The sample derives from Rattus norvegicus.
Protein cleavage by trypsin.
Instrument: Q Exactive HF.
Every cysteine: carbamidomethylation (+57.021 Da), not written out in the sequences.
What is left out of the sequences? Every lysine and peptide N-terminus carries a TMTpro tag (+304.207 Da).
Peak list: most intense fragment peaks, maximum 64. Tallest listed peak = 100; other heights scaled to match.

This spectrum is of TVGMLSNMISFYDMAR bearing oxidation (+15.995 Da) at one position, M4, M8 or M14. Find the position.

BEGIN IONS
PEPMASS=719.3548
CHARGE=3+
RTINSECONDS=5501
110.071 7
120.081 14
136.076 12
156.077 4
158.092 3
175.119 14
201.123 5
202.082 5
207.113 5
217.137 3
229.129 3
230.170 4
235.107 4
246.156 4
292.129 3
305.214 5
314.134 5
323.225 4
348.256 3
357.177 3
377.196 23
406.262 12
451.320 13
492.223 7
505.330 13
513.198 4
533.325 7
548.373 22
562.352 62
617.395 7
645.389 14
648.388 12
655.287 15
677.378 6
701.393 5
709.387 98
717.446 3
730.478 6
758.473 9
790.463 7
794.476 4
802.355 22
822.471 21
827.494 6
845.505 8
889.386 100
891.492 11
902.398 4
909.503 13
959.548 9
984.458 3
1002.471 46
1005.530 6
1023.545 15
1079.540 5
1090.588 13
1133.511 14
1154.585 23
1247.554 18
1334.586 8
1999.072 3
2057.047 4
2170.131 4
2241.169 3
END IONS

The site is M4: TVGM[+15.9949]LSNMISFYDMAR. M4 fits b(4) at 709.387, b(5) at 822.471 and y(10) at 1247.554; the alternative, M8, fails to. With the modification on M4 there is a fit to b(4) at 709.387, y(7) at 889.386 and y(8) at 1002.471; with it on M14 there is not.

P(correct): 99%
Fragment ions:
y(1) +R 175.12
y(2) +A 246.16
y(3) +M 377.20
y(4) +D 492.22
y(5) +Y 655.29
y(6) +F 802.36
y(7) +S 889.39
y(8) +I 1002.47
y(9) +M 1133.51
y(10) +N 1247.55
y(11) +S 1334.59
b(1) +T 406.26
b(2) +V 505.33
b(3) +G 562.35
b(4) +M[+15.9949] 709.39
b(5) +L 822.47
b(6) +S 909.50
b(7) +N 1023.55
b(8) +M 1154.59
y(1)-NH3 158.09
y(2)-NH3 229.13
y(8)-H2O 984.46
b(4)-CH4SO 645.39
b(5)-CH4SO 758.47
b(6)-CH4SO 845.51
b(6)-H2O 891.49
b(7)-CH4SO 959.55
b(7)-H2O 1005.53
b(8)-CH4SO 1090.59
a(5) 794.48
internal LS 201.12
internal SN 202.08
internal SF-CO 207.11
internal SF 235.11
internal SFYD 513.20
F immonium 120.08
Y immonium 136.08
cleaved tag 305.21